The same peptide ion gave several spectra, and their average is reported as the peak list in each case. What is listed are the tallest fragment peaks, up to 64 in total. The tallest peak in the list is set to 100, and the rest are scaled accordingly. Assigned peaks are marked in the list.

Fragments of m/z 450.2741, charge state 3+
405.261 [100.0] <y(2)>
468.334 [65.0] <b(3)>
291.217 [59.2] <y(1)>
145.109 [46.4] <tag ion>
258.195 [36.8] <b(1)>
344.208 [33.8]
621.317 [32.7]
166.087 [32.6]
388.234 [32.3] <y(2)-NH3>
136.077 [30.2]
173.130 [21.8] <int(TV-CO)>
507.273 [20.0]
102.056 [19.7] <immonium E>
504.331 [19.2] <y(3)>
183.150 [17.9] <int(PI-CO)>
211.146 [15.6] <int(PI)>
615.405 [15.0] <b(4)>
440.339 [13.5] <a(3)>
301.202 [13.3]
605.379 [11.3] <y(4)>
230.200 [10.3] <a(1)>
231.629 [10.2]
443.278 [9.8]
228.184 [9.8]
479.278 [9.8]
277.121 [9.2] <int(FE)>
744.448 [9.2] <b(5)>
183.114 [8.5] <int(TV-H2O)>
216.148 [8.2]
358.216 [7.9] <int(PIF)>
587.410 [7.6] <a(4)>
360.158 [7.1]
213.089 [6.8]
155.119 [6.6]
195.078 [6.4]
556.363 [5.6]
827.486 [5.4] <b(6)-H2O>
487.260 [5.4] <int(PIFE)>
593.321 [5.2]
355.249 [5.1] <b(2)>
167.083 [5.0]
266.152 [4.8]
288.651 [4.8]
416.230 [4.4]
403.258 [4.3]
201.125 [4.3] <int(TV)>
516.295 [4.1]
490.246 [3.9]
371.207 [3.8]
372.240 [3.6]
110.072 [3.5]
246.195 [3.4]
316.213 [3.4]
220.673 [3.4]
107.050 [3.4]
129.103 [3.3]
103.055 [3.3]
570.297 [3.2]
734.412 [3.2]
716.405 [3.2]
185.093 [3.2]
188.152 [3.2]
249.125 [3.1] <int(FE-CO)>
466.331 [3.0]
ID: (+144.10)-LPIFETVNK(+144.10) (confidence 99%)
Modifications: an iTRAQ 4-plex tag on the N-terminus and an iTRAQ 4-plex tag on K9
Elemental formula: C58[13C]6H105N13[15N]2O16
Theoretical neutral mass: 1347.8006 Da
Explained intensity: 63%
Bond coverage: 8 of 8

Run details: The sample is from Plasmodium falciparum. Ion dissociation was performed by HCD.